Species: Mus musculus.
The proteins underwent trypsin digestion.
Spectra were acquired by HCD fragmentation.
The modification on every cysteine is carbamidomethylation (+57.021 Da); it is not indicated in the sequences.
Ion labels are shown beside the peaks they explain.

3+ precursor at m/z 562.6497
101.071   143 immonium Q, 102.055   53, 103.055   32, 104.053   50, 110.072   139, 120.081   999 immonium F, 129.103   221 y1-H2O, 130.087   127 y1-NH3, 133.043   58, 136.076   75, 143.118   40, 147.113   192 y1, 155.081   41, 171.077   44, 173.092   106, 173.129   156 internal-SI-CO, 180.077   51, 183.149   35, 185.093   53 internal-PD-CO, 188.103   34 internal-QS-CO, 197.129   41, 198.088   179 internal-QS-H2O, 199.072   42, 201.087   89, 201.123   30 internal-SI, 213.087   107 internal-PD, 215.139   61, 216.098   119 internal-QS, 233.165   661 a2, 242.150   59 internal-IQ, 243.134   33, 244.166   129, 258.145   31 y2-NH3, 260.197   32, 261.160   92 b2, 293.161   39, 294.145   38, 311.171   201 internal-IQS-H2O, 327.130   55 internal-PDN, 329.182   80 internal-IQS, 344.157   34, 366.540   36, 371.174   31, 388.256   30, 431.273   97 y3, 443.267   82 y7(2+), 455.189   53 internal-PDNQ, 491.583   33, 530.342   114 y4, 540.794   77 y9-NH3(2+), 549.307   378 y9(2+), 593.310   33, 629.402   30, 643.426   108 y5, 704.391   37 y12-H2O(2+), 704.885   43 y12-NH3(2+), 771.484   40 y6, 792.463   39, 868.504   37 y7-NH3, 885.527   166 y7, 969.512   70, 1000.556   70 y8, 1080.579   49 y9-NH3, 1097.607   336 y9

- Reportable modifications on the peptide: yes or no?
  Modifications to report: none.

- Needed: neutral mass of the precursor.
  The m/z less the proton mass (1.00728), all multiplied by 3, is 1684.927 Da.

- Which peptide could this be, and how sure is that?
  1) FIQSIPDNQLVRQK 0.99

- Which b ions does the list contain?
  b2.

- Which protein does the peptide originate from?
  Dedicator of cytokinesis protein 5 (Dock5, B2RY04), residues 843 to 856.